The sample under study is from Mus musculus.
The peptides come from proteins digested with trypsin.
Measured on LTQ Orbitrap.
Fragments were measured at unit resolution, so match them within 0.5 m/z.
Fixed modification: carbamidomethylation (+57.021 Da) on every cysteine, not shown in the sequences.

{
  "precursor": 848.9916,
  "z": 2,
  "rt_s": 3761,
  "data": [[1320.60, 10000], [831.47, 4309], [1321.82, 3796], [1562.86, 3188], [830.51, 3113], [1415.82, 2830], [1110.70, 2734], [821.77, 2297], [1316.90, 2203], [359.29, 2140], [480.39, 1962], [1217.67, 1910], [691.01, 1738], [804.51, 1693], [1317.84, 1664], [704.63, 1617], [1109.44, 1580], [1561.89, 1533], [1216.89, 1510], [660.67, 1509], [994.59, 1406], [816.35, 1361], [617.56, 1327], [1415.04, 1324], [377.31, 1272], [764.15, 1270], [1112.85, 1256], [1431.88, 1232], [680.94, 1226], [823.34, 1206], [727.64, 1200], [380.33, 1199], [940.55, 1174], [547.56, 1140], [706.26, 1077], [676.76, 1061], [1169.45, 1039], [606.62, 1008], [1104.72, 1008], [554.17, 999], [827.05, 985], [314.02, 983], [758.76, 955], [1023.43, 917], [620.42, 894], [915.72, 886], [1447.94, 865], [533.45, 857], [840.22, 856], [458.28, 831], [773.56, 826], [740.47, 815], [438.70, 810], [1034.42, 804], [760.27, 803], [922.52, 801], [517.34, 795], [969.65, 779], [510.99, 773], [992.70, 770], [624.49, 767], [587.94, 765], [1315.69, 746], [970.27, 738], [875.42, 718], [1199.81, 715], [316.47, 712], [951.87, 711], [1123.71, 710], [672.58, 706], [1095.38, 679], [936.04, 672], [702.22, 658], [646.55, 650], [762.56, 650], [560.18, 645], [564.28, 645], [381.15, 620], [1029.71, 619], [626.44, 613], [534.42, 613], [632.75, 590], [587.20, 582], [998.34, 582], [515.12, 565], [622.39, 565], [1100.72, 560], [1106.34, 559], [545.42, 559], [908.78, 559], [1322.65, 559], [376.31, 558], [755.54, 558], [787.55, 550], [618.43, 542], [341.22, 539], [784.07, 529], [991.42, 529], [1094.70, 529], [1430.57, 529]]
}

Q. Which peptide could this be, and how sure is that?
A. K(+6.02)LEPISSDDLLVVEK(+6.02)
Match confidence: 0.99
Competing matches: none

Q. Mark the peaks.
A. y12 at 1320.60 | y14 at 1562.86 | b13 at 1415.82 | y10 at 1110.70 | y7 at 821.77 | b12 at 1316.90 | b3-H2O at 359.29 | y4 at 480.39 | b11 at 1217.67 | y7-NH3 at 804.51 | b12 isotope at 1317.84 | b3 at 377.31 | y13-H2O at 1431.88 | b10 at 1104.72 | y9 at 1023.43 | p-H2O++ at 840.22 | b11-H2O at 1199.81 | a6 at 646.55 | b9 at 991.42

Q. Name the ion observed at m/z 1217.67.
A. mz=1217.67; ion=b11; description=the first 11 residues (KLEPISSDDLL), charge 1+

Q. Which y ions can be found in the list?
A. y4, y7, y9, y10, y12 and y14.

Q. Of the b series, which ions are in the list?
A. b3, b9, b10, b11, b12 and b13.

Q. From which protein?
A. Myoferlin (Myof, Q69ZN7), residues 540 to 554.